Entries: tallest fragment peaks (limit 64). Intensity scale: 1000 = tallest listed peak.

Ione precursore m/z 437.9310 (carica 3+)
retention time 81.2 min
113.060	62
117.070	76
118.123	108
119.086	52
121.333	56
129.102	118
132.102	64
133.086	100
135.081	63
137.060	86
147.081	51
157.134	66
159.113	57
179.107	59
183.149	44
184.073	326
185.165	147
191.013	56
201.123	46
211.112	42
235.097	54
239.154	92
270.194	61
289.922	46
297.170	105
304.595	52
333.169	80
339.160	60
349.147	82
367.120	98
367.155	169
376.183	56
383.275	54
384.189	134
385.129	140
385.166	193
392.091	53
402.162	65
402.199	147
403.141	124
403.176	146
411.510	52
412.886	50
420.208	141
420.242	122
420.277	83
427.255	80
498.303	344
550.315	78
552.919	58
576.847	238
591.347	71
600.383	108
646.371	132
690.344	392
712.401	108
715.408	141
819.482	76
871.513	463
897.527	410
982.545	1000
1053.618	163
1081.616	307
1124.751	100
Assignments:
132.102: y1
600.383: y5
715.408: y6
270.194: b2
383.275: b3
498.303: b4
712.401: b6
982.545: b8
1081.616: b9
1053.618: a9
Hits:
1. RLLDVDNRVVL, 0.99
Modified residues: none; Backbone bonds with an ion: 8 of 10; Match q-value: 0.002; Order not shown by the fragments: R1-L2, N7-R8

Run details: The sample derives from Homo sapiens. Sample conditions: material: primary tumor tissue (rectum); clinical group: rectum adenocarcinoma; extract: HLA class I peptides (W6/32 immunoprecipitation). No protease was used to prepare these peptides. The mass spectrometer used for acquisition was Orbitrap Ascend.